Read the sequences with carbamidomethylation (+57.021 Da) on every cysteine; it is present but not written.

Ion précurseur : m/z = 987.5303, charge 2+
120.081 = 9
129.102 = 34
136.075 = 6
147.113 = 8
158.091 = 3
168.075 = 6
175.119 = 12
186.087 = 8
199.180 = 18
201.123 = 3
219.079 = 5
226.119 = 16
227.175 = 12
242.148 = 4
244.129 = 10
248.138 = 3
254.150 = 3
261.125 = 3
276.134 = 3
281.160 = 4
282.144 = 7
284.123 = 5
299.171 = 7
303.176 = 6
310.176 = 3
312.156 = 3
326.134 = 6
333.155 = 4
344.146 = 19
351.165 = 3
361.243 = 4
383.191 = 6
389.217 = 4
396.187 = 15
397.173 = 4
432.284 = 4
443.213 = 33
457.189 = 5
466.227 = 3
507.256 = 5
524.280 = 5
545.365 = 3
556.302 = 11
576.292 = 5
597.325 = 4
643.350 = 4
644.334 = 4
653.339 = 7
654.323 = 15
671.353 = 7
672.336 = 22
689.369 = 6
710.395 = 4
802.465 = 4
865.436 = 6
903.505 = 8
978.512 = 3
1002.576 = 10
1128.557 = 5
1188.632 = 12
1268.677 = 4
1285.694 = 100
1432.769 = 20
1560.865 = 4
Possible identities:
1. QGLDKFPGEVTLLCGIAR (prob. 0.99)
Formula: C87H144N24O26S
Theoretical neutral mass: 1973.0404 Da
Precursor error: +2.8 ppm
Bonds covered: 12 of 17
Fragment matches:
120.081 = 9 imm(F)
129.102 = 34 n/a
136.075 = 6 n/a
147.113 = 8 n/a
158.091 = 3 a2
168.075 = 6 b2-H2O
175.119 = 12 y1
186.087 = 8 b2
199.180 = 18 internal-LL-CO
201.123 = 3 internal-VT
219.079 = 5 n/a
226.119 = 16 n/a
227.175 = 12 internal-LL
242.148 = 4 internal-GIA
244.129 = 10 internal-DK
248.138 = 3 n/a
254.150 = 3 n/a
261.125 = 3 n/a
276.134 = 3 n/a
281.160 = 4 b3-H2O
282.144 = 7 b3-NH3
284.123 = 5 internal-PGE
299.171 = 7 b3
303.176 = 6 n/a
310.176 = 3 n/a
312.156 = 3 n/a
326.134 = 6 n/a
333.155 = 4 n/a
344.146 = 19 n/a
351.165 = 3 n/a
361.243 = 4 n/a
383.191 = 6 internal-PGEV
389.217 = 4 n/a
396.187 = 15 b4-H2O
397.173 = 4 b4-NH3
432.284 = 4 n/a
443.213 = 33 n/a
457.189 = 5 n/a
466.227 = 3 n/a
507.256 = 5 n/a
524.280 = 5 b5-H2O
545.365 = 3 n/a
556.302 = 11 n/a
576.292 = 5 y5
597.325 = 4 internal-PGEVTL
643.350 = 4 b12++
644.334 = 4 n/a
653.339 = 7 n/a
654.323 = 15 n/a
671.353 = 7 b6-H2O
672.336 = 22 b6-NH3
689.369 = 6 b6
710.395 = 4 n/a
802.465 = 4 y7
865.436 = 6 n/a
903.505 = 8 y8
978.512 = 3 prec-H2O++
1002.576 = 10 y9
1128.557 = 5 n/a
1188.632 = 12 y11
1268.677 = 4 b12-NH3
1285.694 = 100 b12
1432.769 = 20 y13
1560.865 = 4 y14

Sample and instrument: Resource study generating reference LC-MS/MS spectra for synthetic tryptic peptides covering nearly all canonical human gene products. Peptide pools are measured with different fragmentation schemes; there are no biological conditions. Conditions of this sample: run type: standard. Ion dissociation was performed by HCD. Origin: chemical peptide synthesis.